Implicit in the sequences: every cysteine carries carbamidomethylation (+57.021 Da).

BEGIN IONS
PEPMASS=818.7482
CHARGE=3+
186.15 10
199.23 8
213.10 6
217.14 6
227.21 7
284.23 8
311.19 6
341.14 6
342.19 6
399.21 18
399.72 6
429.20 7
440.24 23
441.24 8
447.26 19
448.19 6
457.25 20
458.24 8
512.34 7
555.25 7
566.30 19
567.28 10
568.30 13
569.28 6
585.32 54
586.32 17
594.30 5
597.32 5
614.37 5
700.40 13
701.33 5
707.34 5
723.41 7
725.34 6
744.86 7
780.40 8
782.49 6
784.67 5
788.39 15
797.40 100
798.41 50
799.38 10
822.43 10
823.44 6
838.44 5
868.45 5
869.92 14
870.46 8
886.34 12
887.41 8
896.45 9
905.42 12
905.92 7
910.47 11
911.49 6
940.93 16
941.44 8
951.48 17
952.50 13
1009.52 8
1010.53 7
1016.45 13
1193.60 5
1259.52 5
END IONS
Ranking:
1. IIGLDPGGVEPFSDFLPDQPNAR (0.99)
Mods: none
Calculated monoisotopic mass: 2453.2227 Da
Precursor mass error: +0.0 ppm
Matched intensity: 57%
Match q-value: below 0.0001
Measured neutral mass: 2453.223 Da
Residues the ladder does not order: L4-D5, P6-G8, P11-F12, S13-F15, P20-R23
Fragment assignments: y4+ (457.25), y5+ (585.32), y6+ (700.40), y7+ (797.40), y7++ (399.21), y8+ (910.47), y11+ (1259.52), b2+ (227.21), b3+ (284.23), b5+ (512.34), b8+ (723.41), b9+ (822.43), b10+ (951.48), y4-NH3+ (440.24), y5-NH3+ (568.30), y7-NH3+ (780.40), y4-NH3+ M+1 (441.24), y4+ M+1 (458.24), y5-NH3+ M+1 (569.28), y5+ M+1 (586.32), y6+ M+1 (701.33), y7+ M+1 (798.41), b9+ M+1 (823.44), y8+ M+1 (911.49), b10+ M+1 (952.50)

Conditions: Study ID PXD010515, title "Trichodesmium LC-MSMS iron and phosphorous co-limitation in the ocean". The sample derives from Trichodesmium erythraeum IMS101. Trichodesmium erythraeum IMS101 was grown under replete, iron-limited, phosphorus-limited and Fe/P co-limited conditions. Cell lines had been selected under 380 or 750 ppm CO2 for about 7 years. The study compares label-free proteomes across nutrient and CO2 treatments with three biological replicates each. Sample conditions: strain: IMS101. Digested with trypsin. The instrument in this experiment was Orbitrap Fusion. Expect fragment mass errors of up to 0.5 m/z.